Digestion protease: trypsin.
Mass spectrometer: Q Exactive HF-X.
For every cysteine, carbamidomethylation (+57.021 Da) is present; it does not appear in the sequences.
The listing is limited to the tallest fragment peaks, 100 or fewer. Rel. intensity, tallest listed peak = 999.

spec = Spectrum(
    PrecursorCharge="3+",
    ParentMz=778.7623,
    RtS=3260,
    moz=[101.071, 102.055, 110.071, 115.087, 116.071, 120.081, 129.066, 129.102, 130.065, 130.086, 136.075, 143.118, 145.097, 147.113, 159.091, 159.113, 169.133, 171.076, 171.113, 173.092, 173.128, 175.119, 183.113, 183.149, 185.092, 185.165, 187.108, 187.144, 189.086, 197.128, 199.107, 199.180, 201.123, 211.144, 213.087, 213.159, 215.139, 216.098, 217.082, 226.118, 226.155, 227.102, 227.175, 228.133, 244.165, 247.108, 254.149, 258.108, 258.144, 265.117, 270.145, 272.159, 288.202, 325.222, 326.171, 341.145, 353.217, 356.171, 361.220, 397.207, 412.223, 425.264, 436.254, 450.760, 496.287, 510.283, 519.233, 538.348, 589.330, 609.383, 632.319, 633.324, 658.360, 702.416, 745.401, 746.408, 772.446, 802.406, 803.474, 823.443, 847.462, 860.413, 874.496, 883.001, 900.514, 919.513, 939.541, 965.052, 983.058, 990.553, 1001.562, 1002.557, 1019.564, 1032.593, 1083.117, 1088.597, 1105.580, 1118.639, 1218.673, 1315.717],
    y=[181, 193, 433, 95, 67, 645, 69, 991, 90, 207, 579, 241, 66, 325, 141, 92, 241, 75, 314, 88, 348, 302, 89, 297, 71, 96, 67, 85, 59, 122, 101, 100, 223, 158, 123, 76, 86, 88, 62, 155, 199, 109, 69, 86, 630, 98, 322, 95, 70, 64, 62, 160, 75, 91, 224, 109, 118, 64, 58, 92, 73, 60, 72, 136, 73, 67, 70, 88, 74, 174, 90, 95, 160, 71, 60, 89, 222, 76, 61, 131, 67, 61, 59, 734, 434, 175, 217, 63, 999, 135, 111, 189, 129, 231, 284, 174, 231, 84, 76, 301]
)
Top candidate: NKDKHSIPVPLDAFYALIHR [0.99]
Modified residues: none
Matched intensity: 27%
Neutral mass: 2333.265 Da
Peak annotations:
110.071 → imm(H)
120.081 → imm(F)
136.075 → imm(Y)
171.076 → b3-NH3++
175.119 → y1
226.118 → b2-NH3
326.171 → internal PLD
341.145 → b3-NH3
397.207 → internal PLDA
412.223 → b7++
425.264 → y3
510.283 → b9++
538.348 → y4
609.383 → y5
658.360 → y11++
772.446 → y6
823.443 → b7
919.513 → y7
990.553 → y8
1001.562 → b9-H2O
1019.564 → b9
1105.580 → y9
1218.673 → y10
1315.717 → y11
Probably co-isolated: FAHYIITSQVVNSADTAKEVSFNVEIPK/4 at m/z 777.66, with y1 147.113, y2 244.165, b3 356.171, b4 519.233, b5 632.319, b6 745.401